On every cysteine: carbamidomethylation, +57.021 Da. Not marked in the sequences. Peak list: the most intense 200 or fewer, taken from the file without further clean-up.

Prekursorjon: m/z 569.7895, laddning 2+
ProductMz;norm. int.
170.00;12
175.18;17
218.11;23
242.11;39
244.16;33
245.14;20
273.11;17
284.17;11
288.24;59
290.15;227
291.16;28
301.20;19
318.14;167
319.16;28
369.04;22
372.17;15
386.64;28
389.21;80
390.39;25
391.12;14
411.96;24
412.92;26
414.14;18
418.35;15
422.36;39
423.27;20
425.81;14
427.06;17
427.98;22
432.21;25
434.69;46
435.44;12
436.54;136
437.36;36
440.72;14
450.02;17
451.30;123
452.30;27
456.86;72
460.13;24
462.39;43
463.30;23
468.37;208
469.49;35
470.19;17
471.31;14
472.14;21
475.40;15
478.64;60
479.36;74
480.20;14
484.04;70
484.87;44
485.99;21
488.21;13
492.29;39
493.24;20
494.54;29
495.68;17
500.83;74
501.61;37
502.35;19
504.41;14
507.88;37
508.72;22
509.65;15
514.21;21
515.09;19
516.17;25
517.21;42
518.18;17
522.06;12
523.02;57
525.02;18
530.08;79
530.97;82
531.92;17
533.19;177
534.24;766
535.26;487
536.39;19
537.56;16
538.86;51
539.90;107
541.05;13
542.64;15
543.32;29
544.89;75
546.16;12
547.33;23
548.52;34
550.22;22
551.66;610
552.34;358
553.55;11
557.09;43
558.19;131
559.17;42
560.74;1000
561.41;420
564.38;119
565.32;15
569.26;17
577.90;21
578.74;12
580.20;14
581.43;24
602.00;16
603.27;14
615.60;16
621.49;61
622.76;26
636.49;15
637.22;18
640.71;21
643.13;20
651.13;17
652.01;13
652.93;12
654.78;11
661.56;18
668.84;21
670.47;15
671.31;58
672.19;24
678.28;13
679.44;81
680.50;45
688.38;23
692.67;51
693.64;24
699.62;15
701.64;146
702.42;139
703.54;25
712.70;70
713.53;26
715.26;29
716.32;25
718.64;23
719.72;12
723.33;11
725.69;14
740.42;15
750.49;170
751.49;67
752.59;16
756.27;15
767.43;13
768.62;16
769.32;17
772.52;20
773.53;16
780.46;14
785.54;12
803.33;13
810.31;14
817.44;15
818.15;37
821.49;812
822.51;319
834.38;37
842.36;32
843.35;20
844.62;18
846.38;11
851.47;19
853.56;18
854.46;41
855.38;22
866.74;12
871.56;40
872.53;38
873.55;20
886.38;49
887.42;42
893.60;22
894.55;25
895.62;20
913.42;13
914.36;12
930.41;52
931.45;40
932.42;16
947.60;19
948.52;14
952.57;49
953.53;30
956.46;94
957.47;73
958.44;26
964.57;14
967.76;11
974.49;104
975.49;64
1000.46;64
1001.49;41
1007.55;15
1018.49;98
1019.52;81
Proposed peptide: WMAADLYLR
Certainty: 99%
Modified residues: none
Chemical formula: C53H79N13O13S
Precursor mass error: +0.3 ppm
Cleavages seen: 7 of 8
Observed mass: 1137.564 Da
Annotation: [(288.24, "y2"), (290.15, "a2"), (318.14, "b2"), (389.21, "b3"), (390.39, "b3 isotope"), (451.30, "y3"), (452.30, "y3 isotope"), (460.13, "b4"), (560.74, "prec-H2O++"), (564.38, "y4"), (565.32, "y4 isotope"), (679.44, "y5"), (680.50, "y5 isotope"), (688.38, "b6"), (750.49, "y6"), (751.49, "y6 isotope"), (821.49, "y7"), (822.51, "y7 isotope"), (952.57, "y8"), (953.53, "y8 isotope")]

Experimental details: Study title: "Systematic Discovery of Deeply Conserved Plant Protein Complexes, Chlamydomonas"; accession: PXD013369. The sample was taken from Chlamydomonas reinhardtii. Sample details: run type: fraction series; strain: UTEX 2337 (cell wall-less); material: whole cells; extract: nuclear extract (CelLytic PN kit); method: size exclusion fractionation (BioSep-SEC-s4000), Orbitrap Fusion; fraction: 27. The proteins had been digested by trypsin. Low-resolution MS/MS; allow 0.5 m/z on fragment masses.